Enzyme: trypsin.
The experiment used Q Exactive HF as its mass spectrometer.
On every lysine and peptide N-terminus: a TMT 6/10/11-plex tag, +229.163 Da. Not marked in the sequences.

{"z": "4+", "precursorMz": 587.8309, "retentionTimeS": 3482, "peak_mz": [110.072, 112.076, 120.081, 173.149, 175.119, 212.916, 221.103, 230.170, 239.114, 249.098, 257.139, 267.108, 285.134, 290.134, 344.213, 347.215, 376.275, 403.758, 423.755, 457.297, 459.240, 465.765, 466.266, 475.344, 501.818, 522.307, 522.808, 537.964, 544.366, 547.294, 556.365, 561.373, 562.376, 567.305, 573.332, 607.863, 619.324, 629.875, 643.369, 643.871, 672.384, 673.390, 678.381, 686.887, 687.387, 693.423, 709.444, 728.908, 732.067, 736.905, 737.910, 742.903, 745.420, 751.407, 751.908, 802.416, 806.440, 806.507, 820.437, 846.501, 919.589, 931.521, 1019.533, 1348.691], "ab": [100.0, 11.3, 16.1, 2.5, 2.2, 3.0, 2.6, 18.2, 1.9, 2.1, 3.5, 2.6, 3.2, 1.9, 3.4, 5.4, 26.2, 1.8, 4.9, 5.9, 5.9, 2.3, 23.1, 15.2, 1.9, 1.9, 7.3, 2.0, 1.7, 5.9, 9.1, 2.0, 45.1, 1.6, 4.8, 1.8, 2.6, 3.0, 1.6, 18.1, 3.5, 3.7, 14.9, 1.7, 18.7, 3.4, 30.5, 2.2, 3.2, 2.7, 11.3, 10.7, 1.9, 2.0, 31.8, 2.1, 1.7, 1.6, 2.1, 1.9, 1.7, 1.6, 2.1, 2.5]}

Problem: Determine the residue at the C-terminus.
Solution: Lysine (K).

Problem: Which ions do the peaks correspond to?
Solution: 376.275 y_1 | 475.344 y_2 | 562.376 y_3 | 709.444 y_4 | 846.501 y_5 | 423.755 y_5++ | 344.213 b_1 | 459.240 b_2 | 931.521 b_4 | 466.266 b_4++ | 522.808 b_5++ | 643.871 b_7++ | 687.387 b_8++ | 751.908 b_9++ | 820.437 b_10++ | 547.294 b_10+++ | 544.366 y_3-H2O | 678.381 b_8-H2O++ | 742.903 b_9-H2O++ | 239.114 EH-CO internal | 249.098 EH-H2O internal | 257.139 HF-CO internal | 267.108 EH internal | 285.134 HF internal | 110.072 H immonium | 120.081 F immonium | 230.170 cleaved tag

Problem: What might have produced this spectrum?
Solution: NDKDIELSEHFSVK - 0.99

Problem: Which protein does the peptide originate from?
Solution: Myomesin 2 (MYOM2, F7AS17), residues 1407 to 1420.

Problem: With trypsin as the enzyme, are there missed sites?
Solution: Cleavage was missed after K3, for a total of 1.